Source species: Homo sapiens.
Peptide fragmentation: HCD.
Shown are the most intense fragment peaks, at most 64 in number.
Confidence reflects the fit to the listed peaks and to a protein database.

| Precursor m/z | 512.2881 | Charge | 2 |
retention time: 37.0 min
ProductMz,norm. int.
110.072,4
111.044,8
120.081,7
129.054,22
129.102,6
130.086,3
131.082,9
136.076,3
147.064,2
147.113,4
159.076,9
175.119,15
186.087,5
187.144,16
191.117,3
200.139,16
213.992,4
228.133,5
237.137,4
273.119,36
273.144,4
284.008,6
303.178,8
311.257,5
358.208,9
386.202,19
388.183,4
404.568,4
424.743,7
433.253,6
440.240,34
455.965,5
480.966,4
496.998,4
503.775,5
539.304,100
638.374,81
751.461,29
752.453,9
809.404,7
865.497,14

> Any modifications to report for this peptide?
No, none to report.

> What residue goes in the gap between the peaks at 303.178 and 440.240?
A difference of 137.062 is observed; it matches histidine (H), residue mass 137.059.

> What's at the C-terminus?
Residue: arginine (R).

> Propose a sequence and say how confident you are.
- SANLVVHQR, 99%

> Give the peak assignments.
175.119,y1
303.178,y2
440.240,y3
539.304,y4
638.374,y5
751.461,y6
865.497,y7
433.253,y7++
159.076,b2
273.119,b3
386.202,b4
424.743,y7-NH3++
131.082,a2
358.208,a4
503.775,precursor-NH3++
186.087,internal AN
200.139,internal NL-CO
228.133,internal NL
110.072,immonium H